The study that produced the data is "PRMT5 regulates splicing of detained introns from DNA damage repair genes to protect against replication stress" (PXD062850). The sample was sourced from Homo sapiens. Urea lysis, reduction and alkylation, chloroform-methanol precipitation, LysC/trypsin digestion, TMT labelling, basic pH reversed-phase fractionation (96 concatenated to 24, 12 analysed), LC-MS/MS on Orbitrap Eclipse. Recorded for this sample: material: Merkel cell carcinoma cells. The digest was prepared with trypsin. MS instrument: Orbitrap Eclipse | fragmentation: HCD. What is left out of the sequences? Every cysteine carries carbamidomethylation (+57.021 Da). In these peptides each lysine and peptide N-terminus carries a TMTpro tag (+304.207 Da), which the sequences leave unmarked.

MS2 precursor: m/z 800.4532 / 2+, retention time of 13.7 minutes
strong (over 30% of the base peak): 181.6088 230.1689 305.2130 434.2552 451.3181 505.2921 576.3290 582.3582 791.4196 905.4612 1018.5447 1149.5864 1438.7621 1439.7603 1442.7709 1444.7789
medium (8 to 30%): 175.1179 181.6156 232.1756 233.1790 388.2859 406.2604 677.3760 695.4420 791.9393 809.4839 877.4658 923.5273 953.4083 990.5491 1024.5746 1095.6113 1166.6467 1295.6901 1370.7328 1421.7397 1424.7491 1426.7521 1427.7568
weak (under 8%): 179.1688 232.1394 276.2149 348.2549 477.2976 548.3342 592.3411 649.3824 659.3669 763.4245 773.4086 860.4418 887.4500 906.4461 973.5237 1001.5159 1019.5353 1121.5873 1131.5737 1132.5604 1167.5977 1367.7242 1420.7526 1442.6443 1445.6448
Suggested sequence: EAATNNLMK (prob. 0.99)
Modified residues: only the fixed ones
Calculated monoisotopic mass: 1598.8947 Da
Matched intensity: 65%
Cleavages seen: 8 of 8
Source protein: Serine/threonine-protein phosphatase 2A 65 kDa regulatory subunit A beta isoform (PPP2R1B, P30154)
Protein positions: 472-480
Stretches of unproven order: none
Fragment assignments:
| m/z | ion |
|---|---|
| 305.2130 | cleaved tag |
| 406.2604 | a1 |
| 434.2552 | b1 |
| 451.3181 | y1 |
| 477.2976 | a2 |
| 505.2921 | b2 |
| 548.3342 | a3 |
| 576.3290 | b3 |
| 582.3582 | y2 |
| 649.3824 | a4 |
| 659.3669 | b4-H2O |
| 677.3760 | b4 |
| 695.4420 | y3 |
| 763.4245 | a5 |
| 773.4086 | b5-H2O |
| 791.4196 | b5 |
| 791.9393 | parent-NH3++ |
| 809.4839 | y4 |
| 877.4658 | a6 |
| 887.4500 | b6-H2O |
| 905.4612 | b6 |
| 923.5273 | y5 |
| 990.5491 | a7 |
| 1001.5159 | b7-NH3 |
| 1018.5447 | b7 |
| 1024.5746 | y6 |
| 1095.6113 | y7 |
| 1121.5873 | a8 |
| 1131.5737 | b8-H2O |
| 1132.5604 | b8-NH3 |
| 1149.5864 | b8 |
| 1166.6467 | y8 |